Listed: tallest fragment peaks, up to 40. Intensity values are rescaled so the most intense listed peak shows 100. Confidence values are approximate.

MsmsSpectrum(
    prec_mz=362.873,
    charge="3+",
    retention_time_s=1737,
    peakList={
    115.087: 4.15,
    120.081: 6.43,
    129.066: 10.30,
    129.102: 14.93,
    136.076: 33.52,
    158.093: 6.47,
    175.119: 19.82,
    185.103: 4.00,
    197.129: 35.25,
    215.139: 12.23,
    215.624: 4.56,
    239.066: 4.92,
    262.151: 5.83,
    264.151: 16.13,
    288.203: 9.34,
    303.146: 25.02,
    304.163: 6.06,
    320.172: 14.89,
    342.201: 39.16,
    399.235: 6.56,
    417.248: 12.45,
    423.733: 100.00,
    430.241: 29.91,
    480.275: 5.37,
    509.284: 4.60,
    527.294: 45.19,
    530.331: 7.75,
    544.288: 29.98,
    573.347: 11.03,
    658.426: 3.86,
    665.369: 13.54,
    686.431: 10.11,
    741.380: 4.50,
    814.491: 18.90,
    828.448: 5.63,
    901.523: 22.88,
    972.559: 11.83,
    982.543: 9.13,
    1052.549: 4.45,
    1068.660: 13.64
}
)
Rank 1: NASQIRELR
Probability correct: 99%
Molecular formula: C44H79N17O15
Backbone bonds with an ion: 8 of 8
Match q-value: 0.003
Protein's organism: Homo sapiens
Precursor neutral mass: 1085.597 Da
Order not shown by the fragments: none
Matched peaks: int(QIRE) = 527.29; y7+ = 901.52; y1+ = 175.12; y6+ = 814.49; y3+ = 417.25; y8+ = 972.56; y4+ = 573.35; y5+ = 686.43; y2+ = 288.20; y3-H2O+ = 399.24; a2+ = 158.09

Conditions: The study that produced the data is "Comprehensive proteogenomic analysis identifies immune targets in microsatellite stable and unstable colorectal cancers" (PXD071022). Sample species: Homo sapiens. Experimental condition: material: primary tumor tissue (colon); clinical group: colorectal adenocarcinoma; extract: HLA class I peptides (W6/32 immunoprecipitation). The peptides were analyzed without enzymatic digestion. The data come from Orbitrap Ascend.